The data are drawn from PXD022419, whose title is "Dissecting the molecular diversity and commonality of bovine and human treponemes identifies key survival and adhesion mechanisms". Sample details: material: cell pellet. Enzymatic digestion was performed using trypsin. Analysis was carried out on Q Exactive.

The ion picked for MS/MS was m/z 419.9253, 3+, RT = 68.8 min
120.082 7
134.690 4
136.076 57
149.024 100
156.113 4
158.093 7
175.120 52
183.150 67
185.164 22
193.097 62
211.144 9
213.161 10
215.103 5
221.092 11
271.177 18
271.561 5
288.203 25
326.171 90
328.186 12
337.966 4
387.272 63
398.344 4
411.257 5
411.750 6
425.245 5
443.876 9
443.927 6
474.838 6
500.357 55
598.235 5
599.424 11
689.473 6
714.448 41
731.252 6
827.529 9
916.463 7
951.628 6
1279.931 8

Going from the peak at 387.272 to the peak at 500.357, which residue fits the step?
Gap of 113.085 observed, consistent with residue mass 113.084 for leucine or isoleucine (L/I).

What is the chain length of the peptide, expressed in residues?
Peptide length = 11 residues.

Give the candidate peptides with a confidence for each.
1. GYIPIDVLVIR, high, 99%

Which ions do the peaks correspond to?
175.12 = y1+ +R | 288.20 = y2+ +I | 387.27 = y3+ +V | 500.36 = y4+ +L | 599.42 = y5+ +V | 714.45 = y6+ +D | 827.53 = y7+ +I | 221.09 = b2+ +GY | 158.09 = y1-NH3+ | 271.18 = y2-NH3+ | 193.10 = a2+ | 183.15 = internal IP-CO | 185.16 = internal VL-CO | 211.14 = internal IP | 213.16 = internal VL | 215.10 = internal DV | 326.17 = internal PID | 328.19 = internal IDV | 136.08 = imm(Y)

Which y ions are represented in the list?
y1, y2, y3, y4, y5, y6 and y7.